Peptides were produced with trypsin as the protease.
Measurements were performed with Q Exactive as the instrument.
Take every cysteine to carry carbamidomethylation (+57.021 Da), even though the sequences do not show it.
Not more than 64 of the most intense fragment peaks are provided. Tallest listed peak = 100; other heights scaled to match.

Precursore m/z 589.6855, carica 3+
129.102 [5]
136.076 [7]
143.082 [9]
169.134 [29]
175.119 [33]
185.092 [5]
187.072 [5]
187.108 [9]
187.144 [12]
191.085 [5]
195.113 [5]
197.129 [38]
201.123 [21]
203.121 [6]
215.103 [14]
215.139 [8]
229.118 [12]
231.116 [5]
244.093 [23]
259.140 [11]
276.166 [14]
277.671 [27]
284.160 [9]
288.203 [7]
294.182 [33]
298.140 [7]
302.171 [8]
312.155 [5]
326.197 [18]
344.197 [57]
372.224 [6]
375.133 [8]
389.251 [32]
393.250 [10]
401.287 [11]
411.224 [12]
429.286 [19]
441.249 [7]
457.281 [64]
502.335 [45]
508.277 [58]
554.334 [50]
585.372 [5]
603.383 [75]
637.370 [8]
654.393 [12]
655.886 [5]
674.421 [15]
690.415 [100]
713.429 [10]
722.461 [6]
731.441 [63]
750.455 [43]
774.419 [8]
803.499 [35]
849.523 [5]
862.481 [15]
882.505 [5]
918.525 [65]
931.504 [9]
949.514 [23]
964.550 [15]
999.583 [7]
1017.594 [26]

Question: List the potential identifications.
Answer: PVFIPPVVDLSTLITR [0.99]

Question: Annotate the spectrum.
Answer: y1 = 175.119 | y2 = 276.166 | y3 = 389.251 | y4 = 502.335 | y5 = 603.383 | y6 = 690.415 | y7 = 803.499 | y8 = 918.525 | y9 = 1017.594 | y12^2 = 655.886 | b2 = 197.129 | b3 = 344.197 | b4 = 457.281 | b5 = 554.334 | b7 = 750.455 | b8 = 849.523 | b9 = 964.550 | y2-NH3 = 259.140 | y3-NH3 = 372.224 | y5-H2O = 585.372 | y7-H2O^2 = 393.250 | y9-H2O = 999.583 | a2 = 169.134 | a4 = 429.286 | a7 = 722.461 | internal VD-CO = 187.108 | internal TL-CO = 187.144 | internal PP = 195.113 | internal LS = 201.123 | internal VD = 215.103 | internal TL = 215.139 | internal DL = 229.118 | internal LST-H2O = 284.160 | internal PPV = 294.182 | internal LST = 302.171 | internal PVVD = 411.224 | internal PPVVD = 508.277

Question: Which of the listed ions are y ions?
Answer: y1, y2, y3, y4, y5, y6, y7, y8, y9 and y12.

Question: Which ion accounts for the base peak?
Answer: The annotation at m/z 690.415 is y6, which stands for the last 6 residues (STLITR), charge 1+.

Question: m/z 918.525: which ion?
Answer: The ion at m/z 918.525 is y8, corresponding to the last 8 residues (DLSTLITR), charge 1+.

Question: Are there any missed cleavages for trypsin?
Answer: Missed cleavages: none.